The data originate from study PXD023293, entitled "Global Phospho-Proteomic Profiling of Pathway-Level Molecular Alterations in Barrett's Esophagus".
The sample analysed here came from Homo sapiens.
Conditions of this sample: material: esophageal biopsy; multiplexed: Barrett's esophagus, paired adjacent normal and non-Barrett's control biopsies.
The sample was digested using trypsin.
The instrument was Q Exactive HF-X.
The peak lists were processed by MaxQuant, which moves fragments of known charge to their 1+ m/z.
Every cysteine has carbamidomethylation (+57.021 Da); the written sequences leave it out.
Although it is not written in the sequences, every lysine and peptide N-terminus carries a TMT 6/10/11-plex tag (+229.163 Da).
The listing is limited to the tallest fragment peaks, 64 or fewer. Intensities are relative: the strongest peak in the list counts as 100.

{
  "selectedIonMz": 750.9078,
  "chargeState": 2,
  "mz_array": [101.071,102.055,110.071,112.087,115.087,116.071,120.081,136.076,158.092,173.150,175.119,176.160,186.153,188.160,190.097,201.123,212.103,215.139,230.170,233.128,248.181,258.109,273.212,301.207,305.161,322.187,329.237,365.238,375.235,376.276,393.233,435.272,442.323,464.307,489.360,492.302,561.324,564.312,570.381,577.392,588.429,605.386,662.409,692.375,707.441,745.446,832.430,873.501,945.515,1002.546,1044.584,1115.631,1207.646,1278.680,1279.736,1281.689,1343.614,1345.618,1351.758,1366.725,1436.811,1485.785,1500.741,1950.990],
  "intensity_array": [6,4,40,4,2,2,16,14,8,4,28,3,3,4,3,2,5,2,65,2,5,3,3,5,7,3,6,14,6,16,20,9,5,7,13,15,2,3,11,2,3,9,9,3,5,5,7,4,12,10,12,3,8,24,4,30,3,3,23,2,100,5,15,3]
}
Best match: YVLGM[+15.9949]QELFR
Match confidence: almost certain, 99%
Elemental formula: C66[13C]4H110N15[15N]O18S | Bonds covered: 9 of 9 | Organism: Homo sapiens
Ions assigned: 175.119 y1+ +R | 322.187 y2+ +F | 435.272 y3+ +L | 564.312 y4+ +E | 692.375 y5+ +Q | 393.233 b1+ +Y | 492.302 b2+ +V | 605.386 b3+ +L | 662.409 b4+ +G | 158.092 y1-NH3+ | 305.161 y2-NH3+ | 832.430 y7-CH4SO+ | 945.515 y8-CH4SO+ | 1044.584 y9-CH4SO+ | 745.446 b5-CH4SO+ | 873.501 b6-CH4SO+ | 1002.546 b7-CH4SO+ | 1115.631 b8-CH4SO+ | 365.238 a1+ | 464.307 a2+ | 577.392 a3+ | 101.071 Imm-Q | 102.055 Imm-E | 112.087 Imm-R-NH3 | 120.081 Imm-F | 136.076 Imm-Y | 230.170 intact tag